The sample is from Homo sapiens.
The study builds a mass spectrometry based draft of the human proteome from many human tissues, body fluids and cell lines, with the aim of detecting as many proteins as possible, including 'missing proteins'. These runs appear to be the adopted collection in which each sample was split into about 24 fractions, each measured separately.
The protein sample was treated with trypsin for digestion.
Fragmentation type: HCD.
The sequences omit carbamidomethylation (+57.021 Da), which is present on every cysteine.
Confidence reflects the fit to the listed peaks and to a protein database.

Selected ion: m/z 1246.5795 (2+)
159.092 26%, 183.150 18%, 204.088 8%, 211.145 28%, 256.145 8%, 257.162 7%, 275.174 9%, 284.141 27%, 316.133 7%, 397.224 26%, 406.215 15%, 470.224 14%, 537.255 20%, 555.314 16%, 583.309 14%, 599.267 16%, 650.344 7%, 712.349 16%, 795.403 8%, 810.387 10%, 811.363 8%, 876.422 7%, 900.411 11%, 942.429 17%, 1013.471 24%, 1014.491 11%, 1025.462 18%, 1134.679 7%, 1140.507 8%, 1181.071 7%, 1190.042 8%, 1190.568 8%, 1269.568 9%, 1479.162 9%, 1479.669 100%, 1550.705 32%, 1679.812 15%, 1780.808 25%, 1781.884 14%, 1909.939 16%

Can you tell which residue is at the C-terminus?
It is lysine (K).

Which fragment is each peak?
275.174: y2
406.215: y3
537.255: y4
650.344: y5
1025.462: y8
1140.507: y9
1479.669: y12
1550.705: y13
1780.808: y15
1190.042: y19 2+
211.145: b2
397.224: b3
583.309: b4
712.349: b5
942.429: b7
1013.471: b8
257.162: y2-H2O
183.150: a2
555.314: a4
256.145: int(PW-CO)
284.141: int(PW)
316.133: int(WE)
470.224: int(PWW)
599.267: int(PWWE)
159.092: imm. W

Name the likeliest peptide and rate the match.
LPWWETEAPLEDSQCLMMQK
Conf.: high

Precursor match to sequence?
Error in ppm: +8.9 (calculated m/z 1246.5684).

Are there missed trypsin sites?
No missed sites.

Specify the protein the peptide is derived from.
Thyroglobulin (TG, P01266), residues 1551 to 1570.

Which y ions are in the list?
y2, y3, y4, y5, y8, y9, y12, y13, y15 and y19.